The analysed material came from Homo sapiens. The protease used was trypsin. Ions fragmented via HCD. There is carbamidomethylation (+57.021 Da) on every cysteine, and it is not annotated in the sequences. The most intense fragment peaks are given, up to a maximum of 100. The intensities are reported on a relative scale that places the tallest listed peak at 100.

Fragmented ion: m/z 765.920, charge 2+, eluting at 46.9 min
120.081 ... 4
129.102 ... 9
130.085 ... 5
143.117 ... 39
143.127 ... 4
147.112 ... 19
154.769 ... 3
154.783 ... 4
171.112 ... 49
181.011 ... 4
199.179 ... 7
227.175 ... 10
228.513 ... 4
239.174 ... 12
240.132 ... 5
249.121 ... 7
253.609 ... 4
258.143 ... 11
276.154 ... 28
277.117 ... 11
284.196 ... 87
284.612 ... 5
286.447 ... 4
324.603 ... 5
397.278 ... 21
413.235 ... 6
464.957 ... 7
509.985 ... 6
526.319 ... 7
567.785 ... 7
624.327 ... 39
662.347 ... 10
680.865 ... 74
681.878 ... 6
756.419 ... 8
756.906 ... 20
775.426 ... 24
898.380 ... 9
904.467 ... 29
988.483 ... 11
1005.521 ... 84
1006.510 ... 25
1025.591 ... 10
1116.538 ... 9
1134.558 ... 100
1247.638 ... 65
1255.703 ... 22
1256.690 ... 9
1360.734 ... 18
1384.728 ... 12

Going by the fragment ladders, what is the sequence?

The precursor is at m/z 765.920, its charge is 2+, and its neutral mass is 1529.825 Da.

From a start of water plus a proton (19.018), the y ions read from the C-terminal end:
y1 147.112: +128.094 = K
y2 276.154: +129.042 = E
y 662.347: +386.193 = a stretch of undetermined residues
y 775.426: +113.079 = L/I
y 904.467: +129.041 = E
y 1005.521: +101.054 = T
y 1134.558: +129.037 = E
y 1247.638: +113.080 = L/I
y 1360.734: +113.096 = L/I
Taking the last y ion from MH+ leaves 170.10 = a gap (could be A + V, or G + L/I, in either order)

Take a proton (1.007) as the start and read the b series from the N-terminus:
b2 171.112: +170.105 = a gap (could be A + V, or G + L/I, in either order)
b3 284.196: +113.084 = L/I
b4 397.278: +113.082 = L/I
b5 526.319: +129.041 = E
b7 756.419: +230.100 = a gap (could be E + T, or M + V, in either order)
b9 1025.591: +269.172 = a gap (could be L/I + R, in either order)
b 1384.728: +359.137 = a stretch of undetermined residues
Mass difference, last b ion to MH+ minus H2O: 128.09 = K

From b 1025.591, y 662.347 and the neutral mass: 156.10 = R
From b 1025.591, y 276.154 and the neutral mass: 230.10 = a gap (could be E + T, or M + V, in either order)

Together the steps give (170.105 Da)LLETELR(230.10 Da)EK, with each open stretch written as its mass. L = Leu or Ile.

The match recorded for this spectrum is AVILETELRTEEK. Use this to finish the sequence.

170.105: AV, 170.106 by calculation
230.10: TE, 230.090 by calculation
Total: 1529.830 Da calculated, 1529.825 Da from the precursor.

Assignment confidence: very strong, 99%
Ions assigned: 129.10: y1-H2O; 130.09: y1-NH3; 143.12: a2; 147.11: y1; 171.11: b2; 199.18: int. IL-CO; 227.18: int. IL; 258.14: y2-H2O; 276.15: y2; 284.20: b3; 397.28: b4; 526.32: b5; 567.79: y9^2+; 624.33: y10^2+; 662.35: y5; 680.87: y11^2+; 756.42: b7; 756.91: prec-H2O^2+; 775.43: y6; 904.47: y7; 988.48: y8-NH3; 1005.52: y8; 1025.59: b9; 1116.54: y9-H2O; 1134.56: y9; 1247.64: y10; 1255.70: b11; 1360.73: y11; 1384.73: b12